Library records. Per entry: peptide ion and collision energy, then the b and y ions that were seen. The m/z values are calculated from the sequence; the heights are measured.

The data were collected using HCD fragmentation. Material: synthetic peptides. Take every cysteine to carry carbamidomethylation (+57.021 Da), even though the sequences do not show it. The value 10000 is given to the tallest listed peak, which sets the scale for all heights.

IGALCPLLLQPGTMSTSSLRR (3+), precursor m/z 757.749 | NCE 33
<pre>
Masse 171.113, Int. 1300 b2+
Masse 175.119, Int. 600 y1+
Masse 242.150, Int. 2900 b3+
Masse 355.234, Int. 500 b4+
Masse 515.265, Int. 200 b5+
Masse 596.809, Int. 1000 y11++
Masse 660.838, Int. 500 y12++
Masse 717.380, Int. 1300 y13++
Masse 725.401, Int. 200 b7+
Masse 773.922, Int. 1300 y14++
Masse 830.464, Int. 800 y15++
Masse 878.991, Int. 10000 y16++
Masse 959.006, Int. 3301 y17++
Masse 1015.548, Int. 500 y18++
Masse 1051.066, Int. 200 y19++
Masse 1079.577, Int. 800 y20++
Masse 1192.610, Int. 600 y11+
</pre>

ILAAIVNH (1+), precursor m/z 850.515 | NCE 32
<pre>
Masse 156.077, Int. 3601 y1+
Masse 227.175, Int. 2800 b2+
Masse 270.120, Int. 7100 y2+
Masse 298.213, Int. 4299 b3+
Masse 369.188, Int. 4199 y3+
Masse 369.250, Int. 10000 b4+
Masse 482.272, Int. 1300 y4+
Masse 482.334, Int. 2000 b5+
Masse 553.309, Int. 1400 y5+
</pre>

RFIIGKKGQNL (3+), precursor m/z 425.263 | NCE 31
<pre>
Masse 132.102, Int. 1700 y1+
Masse 246.145, Int. 300 y2+
Masse 304.177, Int. 2700 b2+
Masse 358.234, Int. 300 b6++
Masse 417.261, Int. 10000 b3+
Masse 422.282, Int. 500 b7++
Masse 450.793, Int. 400 b8++
Masse 514.822, Int. 1500 b9++
Masse 530.345, Int. 1700 b4+
Masse 559.320, Int. 400 y5+
Masse 571.843, Int. 2100 b10++
Masse 587.366, Int. 1200 b5+
Masse 687.415, Int. 300 y6+
Masse 715.461, Int. 1600 b6+
Masse 744.436, Int. 1400 y7+
Masse 843.556, Int. 300 b7+
</pre>

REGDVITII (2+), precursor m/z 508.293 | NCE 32
<pre>
Masse 132.102, Int. 2262 y1+
Masse 245.186, Int. 2380 y2+
Masse 335.680, Int. 238 b6++
Masse 386.203, Int. 1666 b7++
Masse 458.199, Int. 2620 b4+
Masse 557.268, Int. 7383 b5+
Masse 670.352, Int. 5356 b6+
Masse 771.400, Int. 10000 b7+
Masse 884.484, Int. 2500 b8+
</pre>

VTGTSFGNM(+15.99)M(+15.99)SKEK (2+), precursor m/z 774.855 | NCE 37
<pre>
Masse 147.113, Int. 4204 y1+
Masse 201.123, Int. 10000 b2+
Masse 258.145, Int. 4348 b3+
Masse 276.155, Int. 3333 y2+
Masse 359.193, Int. 870 b4+
Masse 404.250, Int. 3044 y3+
Masse 478.712, Int. 724 y8++
Masse 491.282, Int. 5361 y4+
Masse 552.247, Int. 2029 y9++
Masse 595.763, Int. 1160 y10++
Masse 638.318, Int. 2463 y5+
Masse 646.286, Int. 1014 y11++
Masse 674.797, Int. 870 y12++
Masse 725.321, Int. 1014 y13++
Masse 785.353, Int. 1014 y6+
Masse 899.396, Int. 1884 y7+
Masse 956.418, Int. 8408 y8+
Masse 1103.486, Int. 4058 y9+
Masse 1190.518, Int. 2754 y10+
Masse 1348.587, Int. 870 y12+
</pre>

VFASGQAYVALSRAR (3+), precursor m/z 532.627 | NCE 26
<pre>
Masse 247.144, Int. 1300 b2+
Masse 318.181, Int. 200 b3+
Masse 567.823, Int. 200 y10++
Masse 596.333, Int. 900 y11++
Masse 639.849, Int. 2800 y12++
Masse 675.368, Int. 10000 y13++
Masse 675.862, Int. 6299 b13++
Masse 748.902, Int. 2200 y14++
</pre>

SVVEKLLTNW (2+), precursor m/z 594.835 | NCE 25
<pre>
Masse 187.108, Int. 6401 b2+
Masse 205.097, Int. 3000 y1+
Masse 286.176, Int. 1400 b3+
Masse 319.140, Int. 2100 y2+
Masse 415.219, Int. 700 b4+
Masse 420.188, Int. 2000 y3+
Masse 492.790, Int. 300 b9++
Masse 501.785, Int. 3101 y8++
Masse 533.272, Int. 500 y4+
Masse 543.314, Int. 300 b5+
Masse 551.319, Int. 100 y9++
Masse 646.356, Int. 400 y5+
Masse 656.398, Int. 1200 b6+
Masse 769.482, Int. 2900 b7+
Masse 774.451, Int. 1899 y6+
Masse 870.529, Int. 1600 b8+
Masse 903.493, Int. 4199 y7+
Masse 984.572, Int. 1600 b9+
Masse 1002.562, Int. 10000 y8+
</pre>

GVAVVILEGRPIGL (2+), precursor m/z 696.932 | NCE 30
<pre>
Masse 157.097, Int. 2000 b2+
Masse 189.123, Int. 400 y2+
Masse 228.134, Int. 9502 b3+
Masse 302.207, Int. 200 y3+
Masse 327.203, Int. 9502 b4+
Masse 399.260, Int. 2400 y4+
Masse 426.271, Int. 4199 b5+
Masse 497.806, Int. 200 b10++
Masse 539.355, Int. 2100 b6+
Masse 555.361, Int. 1100 y5+
Masse 612.383, Int. 7300 y6+
Masse 652.439, Int. 500 b7+
Masse 741.425, Int. 7002 y7+
Masse 781.482, Int. 300 b8+
Masse 838.503, Int. 300 b9+
Masse 854.509, Int. 9399 y8+
Masse 967.594, Int. 10000 y9+
Masse 994.604, Int. 2400 b10+
Masse 1066.662, Int. 6899 y10+
Masse 1165.730, Int. 700 y11+
Masse 1236.767, Int. 400 y12+
</pre>

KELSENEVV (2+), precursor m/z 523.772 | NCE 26
<pre>
Masse 118.086, Int. 2000 y1+
Masse 217.155, Int. 1000 y2+
Masse 351.177, Int. 300 b6++
Masse 371.229, Int. 600 b3+
Masse 415.698, Int. 2100 b7++
Masse 458.261, Int. 200 b4+
Masse 465.232, Int. 300 b8++
Masse 587.304, Int. 600 b5+
Masse 701.346, Int. 1100 b6+
Masse 830.389, Int. 10000 b7+
Masse 929.457, Int. 3701 b8+
</pre>

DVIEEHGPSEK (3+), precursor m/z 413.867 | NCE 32
<pre>
Masse 147.113, Int. 4600 y1+
Masse 215.103, Int. 2000 b2+
Masse 276.155, Int. 1000 y2+
Masse 327.664, Int. 3899 y6++
Masse 392.185, Int. 1500 y7++
Masse 456.707, Int. 2600 y8++
Masse 460.240, Int. 3101 y4+
Masse 513.249, Int. 4199 y9++
Masse 517.262, Int. 10000 y5+
Masse 654.321, Int. 3799 y6+
Masse 783.363, Int. 4099 y7+
Masse 912.406, Int. 3401 y8+
</pre>

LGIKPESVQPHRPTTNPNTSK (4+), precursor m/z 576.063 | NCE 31
<pre>
Masse 147.113, Int. 500 y1+
Masse 171.113, Int. 500 b2+
Masse 234.145, Int. 500 y2+
Masse 273.648, Int. 200 y5++
Masse 284.197, Int. 200 b3+
Masse 335.193, Int. 200 y3+
Masse 363.213, Int. 300 b7++
Masse 412.292, Int. 100 b4+
Masse 418.218, Int. 200 y11+++
Masse 450.569, Int. 800 y12+++
Masse 476.777, Int. 200 b9++
Masse 546.288, Int. 700 y5+
Masse 555.289, Int. 100 y15+++
Masse 558.294, Int. 400 y10++
Masse 585.988, Int. 100 b16+++
Masse 626.823, Int. 1000 y11++
Masse 630.654, Int. 1200 y17+++
Masse 638.387, Int. 200 b6+
Masse 673.352, Int. 600 y18+++
Masse 675.350, Int. 10000 y12++
Masse 725.419, Int. 2100 b7+
Masse 730.054, Int. 600 y20+++
Masse 739.379, Int. 800 y13++
Masse 824.488, Int. 1700 b8+
Masse 832.429, Int. 300 y15++
Masse 878.479, Int. 400 b16++
Masse 896.950, Int. 200 y16++
Masse 945.477, Int. 1100 y17++
Masse 952.546, Int. 300 b9+
Masse 959.479, Int. 200 y9+
</pre>

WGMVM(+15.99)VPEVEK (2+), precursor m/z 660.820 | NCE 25
<pre>
Masse 147.113, Int. 1500 y1+
Masse 244.108, Int. 6499 b2+
Masse 276.155, Int. 1600 y2+
Masse 375.149, Int. 6099 b3+
Masse 375.224, Int. 1300 y3+
Masse 424.215, Int. 300 y7++
Masse 473.749, Int. 1400 y8++
Masse 474.217, Int. 2200 b4+
Masse 539.270, Int. 3301 y9++
Masse 567.780, Int. 600 y10++
Masse 601.319, Int. 9702 y5+
Masse 621.252, Int. 1801 b5+
Masse 700.388, Int. 4600 y6+
Masse 720.321, Int. 2600 b6+
Masse 847.423, Int. 10000 y7+
Masse 946.491, Int. 7300 y8+
Masse 1045.484, Int. 700 b9+
Masse 1077.532, Int. 2400 y9+
Masse 1134.553, Int. 4700 y10+
Masse 1174.527, Int. 600 b10+
</pre>

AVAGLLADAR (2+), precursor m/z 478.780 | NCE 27
<pre>
Masse 171.113, Int. 4900 b2+
Masse 175.119, Int. 200 y1+
Masse 242.150, Int. 1700 b3+
Masse 246.156, Int. 2400 y2+
Masse 299.171, Int. 800 b4+
Masse 329.698, Int. 200 y6++
Masse 361.183, Int. 700 y3+
Masse 393.727, Int. 300 y8++
Masse 412.255, Int. 700 b5+
Masse 432.220, Int. 2700 y4+
Masse 525.340, Int. 200 b6+
Masse 545.304, Int. 4600 y5+
Masse 658.388, Int. 1000 y6+
Masse 715.410, Int. 3899 y7+
Masse 786.447, Int. 10000 y8+
</pre>